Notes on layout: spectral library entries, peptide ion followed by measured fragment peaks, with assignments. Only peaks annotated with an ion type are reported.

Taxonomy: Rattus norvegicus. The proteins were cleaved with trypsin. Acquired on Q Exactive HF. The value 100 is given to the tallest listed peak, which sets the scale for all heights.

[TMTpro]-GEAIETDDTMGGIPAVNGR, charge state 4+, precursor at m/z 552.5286
141.1022 11 (PA-CO internal)
158.0923 5 (y1-NH3)
169.0972 12 (PA internal)
175.1189 15 (y1)
217.0820 7 (TD internal)
305.2145 26 (cleaved tag)
329.1570 5 (y3-NH3)
332.1090 5 (TDD internal)
346.1834 5 (y3)
445.2518 16 (y4)
491.2787 20 (b2)
516.2877 26 (y5)
562.3157 54 (b3)
596.3139 5 (y6-NH3)
613.3416 100 (y6)
647.4047 5 (a4)
675.3989 36 (b4)
804.4424 23 (b5)
840.4687 13 (y9)
905.4897 4 (b6)
971.5099 4 (y10)
1135.5435 6 (b8)
1236.5919 7 (b9)
Confidence in the match: confident

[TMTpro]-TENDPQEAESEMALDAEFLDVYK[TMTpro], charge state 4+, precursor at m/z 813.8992
120.0807 20 (imm F)
136.0756 8 (imm Y)
187.0712 2 (DA internal)
199.0712 3 (ES-H2O internal)
201.0869 6 (EA internal)
217.0818 3 (ES internal)
226.1185 17 (PQ internal)
229.1181 3 (LD internal)
233.1646 3 (FL-CO internal)
258.1081 3 (QE internal)
261.1597 2 (FL internal)
300.1554 4 (ALD internal)
305.2145 3 (cleaved tag)
316.1136 5 (DAE internal)
348.1224 2 (SEM internal)
355.1612 14 (PQE internal)
376.1867 5 (FLD internal)
406.2621 4 (b1)
419.1595 2 (SEMA internal)
426.1984 3 (PQEA internal)
451.3199 38 (y1)
463.1826 2 (DAEF internal)
535.3048 5 (b2)
555.2412 3 (PQEAE internal)
614.3834 77 (y2)
649.3480 11 (b3)
713.4522 16 (y3)
746.3651 5 (b4-H2O)
747.3481 5 (b4-NH3)
764.3747 100 (b4)
828.4789 26 (y4)
861.4276 10 (b5)
941.5633 9 (y5)
961.4908 2 (a6)
989.4861 23 (b6)
1088.6316 5 (y6)
1118.5287 44 (b7)
1172.5413 3 (b8-NH3)
1189.5659 23 (b8)
1217.6748 2 (y7)
1301.5878 2 (b9-NH3)
1318.6090 15 (b9)
1387.6294 4 (b10-H2O)
1405.6399 3 (b10)
1516.6722 8 (b11-H2O)
1534.6837 3 (b11)
1665.7217 2 (b12)
1718.7480 2 (b13-H2O)
1736.7607 2 (b13)
Confidence in the match: confident

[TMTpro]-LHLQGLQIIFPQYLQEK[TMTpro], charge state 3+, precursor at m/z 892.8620
110.0712 2 (imm H)
120.0807 4 (imm F)
136.0756 3 (imm Y)
198.1235 2 (PQ-CO internal)
226.1185 11 (PQ internal)
242.1498 2 (LQ internal)
299.1712 2 (LQG internal)
305.2142 3 (cleaved tag)
334.7241 2 (b3^2)
389.1818 8 (PQY internal)
418.2982 4 (b1)
451.3196 16 (y1)
502.2656 3 (PQYL internal)
527.3621 1 (a2)
555.3571 13 (b2)
562.3514 2 (y2-H2O)
580.3624 13 (y2)
630.3239 1 (PQYLQ internal)
640.4462 1 (a3)
668.4414 9 (b3)
690.4106 2 (y3-H2O)
691.3940 5 (y3-NH3)
708.4210 16 (y3)
759.3655 1 (PQYLQE internal)
768.5055 2 (a4)
796.4994 17 (b4)
821.5046 14 (y4)
853.5206 27 (b5)
938.6100 15 (a6)
966.6053 32 (b6)
984.5681 12 (y5)
1066.6688 13 (a7)
1077.6393 4 (b7-NH3)
1094.6639 100 (b7)
1095.5959 2 (y6-NH3)
1112.6250 3 (y6)
1179.7524 9 (a8)
1192.6544 4 (y7-NH3)
1207.7477 46 (b8)
1209.6792 34 (y7)
1292.8376 3 (a9)
1320.8317 18 (b9)
1356.7476 11 (y8)
1439.9073 1 (a10)
1467.9019 8 (b10)
1469.8352 2 (y9)
Confidence in the match: confident

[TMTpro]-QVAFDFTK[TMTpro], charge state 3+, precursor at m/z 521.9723
120.0807 100 (imm F)
191.1178 3 (AF-CO internal)
219.1128 2 (AF internal)
221.1284 3 (FT-CO internal)
235.1077 8 (FD-CO internal)
249.1234 2 (FT internal)
263.1027 10 (FD internal)
305.2144 7 (cleaved tag)
334.1398 3 (AFD internal)
405.2777 4 (a1)
433.2728 45 (b1)
451.3198 40 (y1)
504.3468 7 (a2)
532.3422 50 (b2)
552.3676 43 (y2)
575.3834 4 (a3)
586.3527 1 (b3-NH3)
603.3785 49 (b3)
681.4252 5 (y3-H2O)
699.4361 12 (y3)
722.4523 3 (a4)
750.4471 6 (b4)
796.4522 5 (y4-H2O)
814.4630 8 (y4)
865.4734 34 (b5)
943.5205 1 (y5-H2O)
961.5319 3 (y5)
1012.5426 1 (b6)
Confidence in the match: confident

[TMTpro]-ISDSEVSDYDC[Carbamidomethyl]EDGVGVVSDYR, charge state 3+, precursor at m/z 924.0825
136.0757 31 (imm Y)
175.1189 12 (y1)
203.0663 4 (SD internal)
251.1027 6 (DY-CO internal)
276.0650 5 (DC[Carbamidomethyl] internal)
279.0975 6 (DY internal)
284.1244 3 (VSD-H2O internal)
290.0807 6 (C[Carbamidomethyl]E internal)
302.1358 2 (VSD internal)
305.2144 5 (cleaved tag)
321.1559 5 (y2-NH3)
338.1824 69 (y2)
366.1285 3 (SDY internal)
390.3038 3 (a1)
394.1246 3 (DYD internal)
405.1071 8 (DC[Carbamidomethyl]E internal)
418.2987 17 (b1)
453.2091 5 (y3)
462.1292 3 (C[Carbamidomethyl]EDG internal)
481.1569 6 (SDYD internal)
505.3304 5 (b2)
520.1343 4 (DC[Carbamidomethyl]ED internal)
523.2142 3 (y4-NH3)
540.2415 23 (y4)
620.3577 22 (b3)
639.3099 34 (y5)
689.3793 7 (b4-H2O)
707.3898 16 (b4)
738.3788 11 (y6)
795.3997 87 (y7)
808.4375 10 (a5)
818.4218 14 (b5-H2O)
836.4321 100 (b5)
894.4680 11 (y8)
907.5073 7 (a6)
917.4913 4 (b6-H2O)
935.5007 60 (b6)
951.4896 38 (y9)
1004.5223 7 (b7-H2O)
1022.5329 20 (b7)
1066.5162 27 (y10)
1119.5493 9 (b8-H2O)
1137.5602 48 (b8)
1177.5485 4 (y11-H2O)
1195.5582 13 (y11)
1272.6289 4 (a9)
1300.6239 13 (b9)
1355.5913 15 (y12)
1397.6384 6 (b10-H2O)
1415.6505 18 (b10)
1470.6173 13 (y13)
1575.6783 2 (b11)
1633.6794 4 (y14)
1835.7423 3 (y16)
Confidence in the match: confident

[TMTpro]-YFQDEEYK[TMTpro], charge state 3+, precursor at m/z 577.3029
120.0807 50 (imm F)
136.0756 31 (imm Y)
217.0818 5 (DE-CO internal)
227.0661 7 (DE-H2O internal)
241.0818 4 (EE-H2O internal)
244.0927 7 (QD internal)
245.0767 7 (DE internal)
259.0925 3 (EE internal)
305.2143 10 (cleaved tag)
440.2827 100 (a1)
451.3196 79 (y1)
587.3510 34 (a2)
614.3832 65 (y2)
615.3461 63 (b2)
725.4152 7 (y3-H2O)
743.4283 17 (y3)
858.4301 6 (b4)
Confidence in the match: confident